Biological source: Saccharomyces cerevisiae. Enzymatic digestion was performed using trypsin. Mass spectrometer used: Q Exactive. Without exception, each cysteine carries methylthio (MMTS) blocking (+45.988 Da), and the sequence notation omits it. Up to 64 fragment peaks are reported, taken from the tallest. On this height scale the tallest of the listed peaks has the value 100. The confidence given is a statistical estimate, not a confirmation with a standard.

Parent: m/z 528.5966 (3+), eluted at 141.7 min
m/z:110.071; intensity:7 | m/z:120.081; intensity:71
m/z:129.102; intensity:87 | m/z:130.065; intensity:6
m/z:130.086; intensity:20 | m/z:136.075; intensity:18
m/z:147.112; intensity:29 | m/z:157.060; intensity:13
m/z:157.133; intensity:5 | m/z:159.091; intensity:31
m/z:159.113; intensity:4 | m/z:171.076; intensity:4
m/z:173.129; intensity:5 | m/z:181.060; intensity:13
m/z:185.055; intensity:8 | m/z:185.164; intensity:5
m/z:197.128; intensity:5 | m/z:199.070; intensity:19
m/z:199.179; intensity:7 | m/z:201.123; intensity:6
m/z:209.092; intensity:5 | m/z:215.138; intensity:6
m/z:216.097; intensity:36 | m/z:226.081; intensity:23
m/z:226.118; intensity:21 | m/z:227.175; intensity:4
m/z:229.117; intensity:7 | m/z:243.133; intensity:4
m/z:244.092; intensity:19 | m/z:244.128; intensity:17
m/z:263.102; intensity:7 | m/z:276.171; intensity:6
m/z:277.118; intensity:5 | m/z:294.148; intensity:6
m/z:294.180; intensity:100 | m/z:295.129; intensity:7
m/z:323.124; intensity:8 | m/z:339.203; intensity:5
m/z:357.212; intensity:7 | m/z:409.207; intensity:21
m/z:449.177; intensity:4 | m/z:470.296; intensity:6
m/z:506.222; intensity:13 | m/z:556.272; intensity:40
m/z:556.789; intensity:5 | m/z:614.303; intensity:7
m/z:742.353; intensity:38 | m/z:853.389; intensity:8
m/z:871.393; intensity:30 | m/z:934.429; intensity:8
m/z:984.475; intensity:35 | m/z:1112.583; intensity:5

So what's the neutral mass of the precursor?
The calculation (m/z − 1.00728) × 3 returns 1582.768 Da.

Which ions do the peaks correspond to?
y1 147.112, y2 294.180, y3 409.207, y4 556.272, y5 742.353, y6 871.393, y7 984.475, y8^2+ 556.789, y9^2+ 614.303, b2 244.092, y1-H2O 129.102, y1-NH3 130.086, y2-H2O 276.171, y6-H2O 853.389, b2-H2O 226.081, a2 216.097, internal ID-CO 201.123, internal EI-CO 215.138, internal ID 229.117, internal EI 243.133, internal DK 244.128, internal FD 263.102, internal IDK 357.212, internal WFD 449.177, internal IDKI 470.296, imm(F) 120.081, imm(W) 159.091

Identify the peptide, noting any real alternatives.
NEIDKIEWFDFK
How sure: secure

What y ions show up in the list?
y1, y2, y3, y4, y5, y6, y7, y8 and y9.

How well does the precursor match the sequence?
From the calculated m/z, 528.5962, an error of +0.8 ppm follows.

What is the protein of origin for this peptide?
m7GpppN-mRNA hydrolase (DCP2, P53550), residues 197 to 208.

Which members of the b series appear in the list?
b2.